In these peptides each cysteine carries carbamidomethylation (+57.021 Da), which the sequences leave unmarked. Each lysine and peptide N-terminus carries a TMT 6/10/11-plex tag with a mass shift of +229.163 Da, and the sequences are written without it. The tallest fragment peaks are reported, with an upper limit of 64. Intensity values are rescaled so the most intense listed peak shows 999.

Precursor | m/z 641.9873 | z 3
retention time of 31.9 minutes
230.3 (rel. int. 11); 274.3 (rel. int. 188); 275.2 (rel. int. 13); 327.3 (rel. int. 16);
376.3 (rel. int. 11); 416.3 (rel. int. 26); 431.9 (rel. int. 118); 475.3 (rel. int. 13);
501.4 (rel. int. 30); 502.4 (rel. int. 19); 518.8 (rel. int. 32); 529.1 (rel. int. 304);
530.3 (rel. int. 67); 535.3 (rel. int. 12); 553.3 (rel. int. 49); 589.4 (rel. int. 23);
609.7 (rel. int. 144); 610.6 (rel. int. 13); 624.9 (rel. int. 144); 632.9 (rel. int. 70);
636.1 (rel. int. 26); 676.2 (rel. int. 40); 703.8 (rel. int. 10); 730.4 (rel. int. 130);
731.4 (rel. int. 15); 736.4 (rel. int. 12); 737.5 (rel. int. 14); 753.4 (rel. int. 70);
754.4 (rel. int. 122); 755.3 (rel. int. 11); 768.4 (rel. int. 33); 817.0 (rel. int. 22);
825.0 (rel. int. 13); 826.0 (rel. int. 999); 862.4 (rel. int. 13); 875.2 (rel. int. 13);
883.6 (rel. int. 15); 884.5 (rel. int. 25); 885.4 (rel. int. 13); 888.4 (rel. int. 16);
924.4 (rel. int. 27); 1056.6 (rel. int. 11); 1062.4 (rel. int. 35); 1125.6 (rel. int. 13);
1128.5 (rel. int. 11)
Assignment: KCDSSPDSAEDVR (0.99)
Modifications: only the fixed ones; Elemental formula: C72[13C]8H132N20[15N]2O30S; Precursor mass error: -0.5 ppm; Backbone bonds with an ion: 5 of 12; Protein: Alpha-2-HS-glycoprotein (AHSG, P12763); Protein's organism: Bos taurus; Termini: one end was not made by the enzyme; Residues the ladder does not order: K1-D3, P6-D7, S8-E10, V12-R13
Fragment annotation: y2 +VR at 274.3; y6 at 676.2; y10 at 1062.4; b3++ +KCD at 431.9; b5++ +SS at 518.8; b7++ +PD at 624.9; b10++ +SAE at 768.4; b11++ +D at 826.0; y4-NH3 at 501.4; b2-NH3 at 730.4; b11-H2O++ at 817.0; p-H2O+++ at 636.1; b2-NH3 iso1 at 731.4

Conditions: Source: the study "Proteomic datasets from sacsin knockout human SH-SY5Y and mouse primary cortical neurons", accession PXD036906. The biological material was derived from Mus musculus. The proteins were cleaved with trypsin. Note that fragmentation was by CID. MS2 resolution: low (0.5 m/z tolerance).